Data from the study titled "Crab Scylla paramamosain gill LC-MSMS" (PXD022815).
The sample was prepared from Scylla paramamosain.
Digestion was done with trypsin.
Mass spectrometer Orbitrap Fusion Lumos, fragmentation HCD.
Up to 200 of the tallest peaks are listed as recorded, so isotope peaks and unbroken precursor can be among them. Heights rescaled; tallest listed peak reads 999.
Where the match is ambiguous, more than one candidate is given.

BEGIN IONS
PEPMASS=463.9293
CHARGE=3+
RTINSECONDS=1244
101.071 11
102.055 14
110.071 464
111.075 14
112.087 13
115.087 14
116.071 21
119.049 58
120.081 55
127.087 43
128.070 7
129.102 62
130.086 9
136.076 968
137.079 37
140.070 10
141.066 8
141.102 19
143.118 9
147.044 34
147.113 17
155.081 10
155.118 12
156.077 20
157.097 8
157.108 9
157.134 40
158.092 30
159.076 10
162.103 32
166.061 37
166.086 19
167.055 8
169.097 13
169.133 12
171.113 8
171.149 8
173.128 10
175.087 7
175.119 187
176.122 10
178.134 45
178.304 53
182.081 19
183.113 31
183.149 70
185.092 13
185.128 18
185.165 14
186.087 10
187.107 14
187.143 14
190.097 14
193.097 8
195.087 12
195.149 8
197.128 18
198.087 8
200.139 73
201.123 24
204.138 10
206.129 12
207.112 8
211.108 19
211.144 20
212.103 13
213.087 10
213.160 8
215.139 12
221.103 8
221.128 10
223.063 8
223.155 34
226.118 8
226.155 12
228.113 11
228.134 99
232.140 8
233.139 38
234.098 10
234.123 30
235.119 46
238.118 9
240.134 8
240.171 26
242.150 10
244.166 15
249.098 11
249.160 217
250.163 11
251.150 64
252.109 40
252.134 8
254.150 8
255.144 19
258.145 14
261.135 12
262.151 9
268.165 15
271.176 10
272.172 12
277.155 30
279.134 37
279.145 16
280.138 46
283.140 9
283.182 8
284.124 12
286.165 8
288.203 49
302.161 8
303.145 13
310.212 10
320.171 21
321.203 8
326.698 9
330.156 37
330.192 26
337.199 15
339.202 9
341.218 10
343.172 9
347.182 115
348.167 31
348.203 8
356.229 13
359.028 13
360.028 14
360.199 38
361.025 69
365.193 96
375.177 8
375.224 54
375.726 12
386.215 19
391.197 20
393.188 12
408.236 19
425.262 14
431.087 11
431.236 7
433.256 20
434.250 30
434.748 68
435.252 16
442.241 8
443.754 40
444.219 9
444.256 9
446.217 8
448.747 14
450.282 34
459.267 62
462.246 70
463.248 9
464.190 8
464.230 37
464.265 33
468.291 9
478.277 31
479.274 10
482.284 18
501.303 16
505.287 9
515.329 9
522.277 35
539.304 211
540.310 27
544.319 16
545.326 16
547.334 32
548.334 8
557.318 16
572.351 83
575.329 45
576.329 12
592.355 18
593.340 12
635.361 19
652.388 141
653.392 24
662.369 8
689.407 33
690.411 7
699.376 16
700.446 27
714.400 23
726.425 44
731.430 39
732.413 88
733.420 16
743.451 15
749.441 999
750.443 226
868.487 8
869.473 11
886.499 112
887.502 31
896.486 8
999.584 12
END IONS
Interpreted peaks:
175.119: y1 +R
288.203: y2 +L
425.262: y3 +H
482.284: y4 +G
539.304: y5 +G
652.388: y6 +I
326.698: y6^2+
749.441: y7 +P
375.224: y7^2+
886.499: y8 +H
443.754: y8^2+
999.584: y9 +I
557.318: y10^2+ +N
277.155: b2 +YL
391.197: b3 +N
157.108: y1-H2O
158.092: y1-NH3
271.176: y2-NH3
408.236: y3-NH3
522.277: y5-NH3
635.361: y6-NH3
732.413: y7-NH3
869.473: y8-NH3
249.160: a2
143.118: internal IG-CO
171.113: internal IG
183.149: internal PI-CO
195.087: internal GH
200.139: internal LN-CO
211.144: internal PI
223.155: internal IH-CO
228.134: internal LN
235.119: internal HP
251.150: internal IH
252.109: internal GGH
268.165: internal PIG
341.218: internal LNI
348.203: internal IHP
365.193: internal NIH
462.246: internal NIHP
478.277: internal LNIH
575.329: internal PIGGHL
110.071: immonium H
112.087: immonium R-NH3
136.076: immonium Y
111.075: immonium H M+1
137.079: immonium Y M+1
176.122: y1 M+1
250.163: a2 M+1
375.726: y7^2+ M+1
444.256: y8^2+ M+1
463.248: internal NIHP M+1
540.310: y5 M+1
576.329: internal PIGGHL M+1
653.392: y6 M+1
733.420: y7-NH3 M+1
750.443: y7 M+1
887.502: y8 M+1
Proposed sequence: YLNIHPIGGHLR (0.99)
Calculated mass: 1388.7677 Da; Mass error: -1.2 ppm; Matched intensity: 64%; Protein: Uncharacterized protein (O3P69_001928, A0AAW0V1G2); Protein positions: 237-248; Observed mass: 1388.766 Da; Peptide ends: one end was not made by the enzyme; Residues whose order the peaks leave open: Y1-L2